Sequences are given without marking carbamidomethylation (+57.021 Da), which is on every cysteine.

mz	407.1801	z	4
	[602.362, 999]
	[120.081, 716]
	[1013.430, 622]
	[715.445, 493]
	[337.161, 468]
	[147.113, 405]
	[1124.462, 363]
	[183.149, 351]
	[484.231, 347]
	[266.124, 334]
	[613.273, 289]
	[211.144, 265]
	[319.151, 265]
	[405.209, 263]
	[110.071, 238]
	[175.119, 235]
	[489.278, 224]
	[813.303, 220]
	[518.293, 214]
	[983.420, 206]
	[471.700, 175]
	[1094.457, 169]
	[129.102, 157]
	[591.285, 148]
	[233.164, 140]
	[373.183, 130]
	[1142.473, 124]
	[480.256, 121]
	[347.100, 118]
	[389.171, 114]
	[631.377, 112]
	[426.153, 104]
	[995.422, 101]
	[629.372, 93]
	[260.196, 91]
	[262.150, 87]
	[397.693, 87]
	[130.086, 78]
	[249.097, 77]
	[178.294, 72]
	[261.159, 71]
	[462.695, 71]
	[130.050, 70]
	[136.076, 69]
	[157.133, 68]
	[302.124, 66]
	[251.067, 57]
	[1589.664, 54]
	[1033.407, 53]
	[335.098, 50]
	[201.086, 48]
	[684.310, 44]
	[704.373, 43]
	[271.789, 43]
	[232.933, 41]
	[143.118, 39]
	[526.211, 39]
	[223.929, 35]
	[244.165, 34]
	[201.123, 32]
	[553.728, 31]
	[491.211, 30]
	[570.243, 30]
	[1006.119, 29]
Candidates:
* HQAFEAELSANQSR, carrying a calcium ion in place of two protons (+37.947 Da) at an undetermined site, probability 90%
From protein: Spectrin alpha chain, non-erythrocytic 1 (SPTAN1, Q13813)
Neutral mass: 1624.691 Da
What each peak is: F immonium at 120.081, y9 at 1013.430, b3 at 337.161, y10-H2O at 1124.462, b4 at 484.231, b2 at 266.124, b5 at 613.273, b3-H2O at 319.151, H immonium at 110.071, y1 at 175.119, y8 2+ at 471.700, y3-NH3 at 373.183, y10 at 1142.473, b7 2+ at 426.153, y9-H2O at 995.422, y2 at 262.150, b2-NH3 at 249.097, y8-H2O 2+ at 462.695, b9-H2O at 1033.407, int. EA at 201.086, b6 at 684.310, b9 2+ at 526.211, int. LS at 201.123

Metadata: The analysed material came from Homo sapiens. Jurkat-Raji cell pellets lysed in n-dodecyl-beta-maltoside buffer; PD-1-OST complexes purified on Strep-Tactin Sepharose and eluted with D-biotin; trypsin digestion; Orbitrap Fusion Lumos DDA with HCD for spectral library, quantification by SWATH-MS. The sample: strain: Jurkat T cells with Raji B cells; material: cell lysate; extract: Strep-Tactin affinity purification of PD-1 complexes. enzyme=trypsin. The instrument was Orbitrap Fusion Lumos. Fragments with a clear isotope pattern were recalculated as singly charged ions.